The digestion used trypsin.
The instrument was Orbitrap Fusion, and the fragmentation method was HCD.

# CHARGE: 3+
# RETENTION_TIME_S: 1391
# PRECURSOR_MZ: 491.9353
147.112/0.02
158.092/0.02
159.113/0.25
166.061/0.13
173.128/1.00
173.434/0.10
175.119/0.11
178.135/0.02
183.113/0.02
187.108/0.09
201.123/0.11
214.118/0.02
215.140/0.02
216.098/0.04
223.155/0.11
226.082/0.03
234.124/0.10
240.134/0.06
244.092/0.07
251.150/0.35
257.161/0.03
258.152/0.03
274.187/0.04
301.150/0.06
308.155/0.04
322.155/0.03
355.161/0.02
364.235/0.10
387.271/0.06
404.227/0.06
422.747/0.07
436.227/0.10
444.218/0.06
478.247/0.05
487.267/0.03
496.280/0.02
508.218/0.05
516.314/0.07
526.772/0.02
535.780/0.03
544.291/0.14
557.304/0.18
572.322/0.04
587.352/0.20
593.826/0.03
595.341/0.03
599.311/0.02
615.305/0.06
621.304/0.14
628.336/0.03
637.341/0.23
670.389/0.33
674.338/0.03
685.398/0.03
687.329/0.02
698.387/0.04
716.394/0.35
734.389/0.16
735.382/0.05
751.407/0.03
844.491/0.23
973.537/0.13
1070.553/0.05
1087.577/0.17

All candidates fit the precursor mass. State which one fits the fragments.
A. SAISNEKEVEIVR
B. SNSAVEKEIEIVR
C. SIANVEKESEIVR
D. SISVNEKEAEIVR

D, i.e. SISVNEKEAEIVR.

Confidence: 99%
Annotated peaks: 158.092 (y1-NH3), 159.113 (int SV-CO), 173.128 (a2), 175.119 (y1), 183.113 (b2-H2O), 187.108 (int SV), 201.123 (b2), 214.118 (int VN), 216.098 (int NE-CO), 226.082 (int NE-H2O), 244.092 (int NE), 257.161 (y2-NH3), 274.187 (y2), 301.150 (int SVN), 387.271 (y3), 422.747 (y7^2), 487.267 (y8^2), 516.314 (y4), 535.780 (y9-NH3^2), 544.291 (y9^2), 587.352 (y5), 593.826 (y10^2), 628.336 (y11-H2O^2), 637.341 (y11^2), 698.387 (y6-H2O), 716.394 (y6), 844.491 (y7), 973.537 (y8), 1070.553 (y9-NH3), 1087.577 (y9)
Further peaks fit a co-eluting peptide: IHILGEM[Oxidation]R, 2+, precursor 492.77. Ions: 251.150 (b2), 322.155 (y2), 364.235 (b3), 508.218 (y4), 621.304 (y5), 734.389 (y6)